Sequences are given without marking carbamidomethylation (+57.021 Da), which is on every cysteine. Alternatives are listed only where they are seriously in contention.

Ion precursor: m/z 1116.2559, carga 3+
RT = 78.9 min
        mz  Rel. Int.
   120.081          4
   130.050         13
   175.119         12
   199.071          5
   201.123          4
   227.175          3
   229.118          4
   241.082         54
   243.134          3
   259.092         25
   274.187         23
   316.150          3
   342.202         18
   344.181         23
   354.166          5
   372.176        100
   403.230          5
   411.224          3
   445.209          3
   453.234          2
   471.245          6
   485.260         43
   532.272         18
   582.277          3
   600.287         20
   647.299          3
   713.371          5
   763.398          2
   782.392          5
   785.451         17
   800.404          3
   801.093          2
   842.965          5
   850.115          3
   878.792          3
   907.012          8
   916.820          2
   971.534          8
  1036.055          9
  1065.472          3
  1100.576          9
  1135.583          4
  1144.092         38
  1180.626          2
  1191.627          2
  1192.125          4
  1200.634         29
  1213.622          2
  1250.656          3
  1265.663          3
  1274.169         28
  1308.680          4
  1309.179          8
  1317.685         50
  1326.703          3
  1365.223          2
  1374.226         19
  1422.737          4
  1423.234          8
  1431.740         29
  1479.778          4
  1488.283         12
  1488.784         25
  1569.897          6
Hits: {"[Acetyl]-SELLDLSFLSEEEKDLILSVLQRDEEVR": "99%"}
Precursor error: +8.0 ppm
Bond coverage: 20 of 27
Annotated peaks:
372.18 → b3
241.08 → b2-H2O
1317.69 → y22++
485.26 → b4
1144.09 → y19++
1431.74 → y24++
1200.63 → y20++
1274.17 → y21++
259.09 → b2
1488.78 → y25++ iso1
344.18 → a3
274.19 → y2
600.29 → b5
1374.23 → y23++
342.20 → internal LLD
532.27 → y4
785.45 → y13++
130.05 → b1
175.12 → y1
1488.28 → y25++
1036.06 → y17++
1100.58 → y18++
971.53 → y16++
1423.23 → y24-NH3++
907.01 → y15++
1309.18 → y22-NH3++
1569.90 → y13
471.25 → internal ELLD
403.23 → y3
713.37 → b6
782.39 → b7-H2O
842.97 → y14++
354.17 → b3-H2O
1308.68 → y22-H2O++
1135.58 → y19-NH3++
1422.74 → y24-H2O++
1192.13 → y20-NH3++
120.08 → imm(F)
1479.78 → y25-NH3++
229.12 → internal LD
201.12 → internal LS
582.28 → b5-H2O
1265.66 → y21-NH3++
800.40 → b7
647.30 → y5
1326.70 → y11-NH3
243.13 → internal EL
316.15 → internal DLS
227.18 → internal LL
1213.62 → y10-NH3
1191.63 → y20-H2O++
1365.22 → y23-H2O++

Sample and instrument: The biological material was derived from Homo sapiens. Sample conditions: clinical group: histologically normal; time: fetal; material: testis; extract: basic reversed-phase peptide fractionation; method: basic reversed-phase fractionation, LTQ Orbitrap Elite; fraction: 23. Digested with trypsin. Precursors were fragmented using HCD.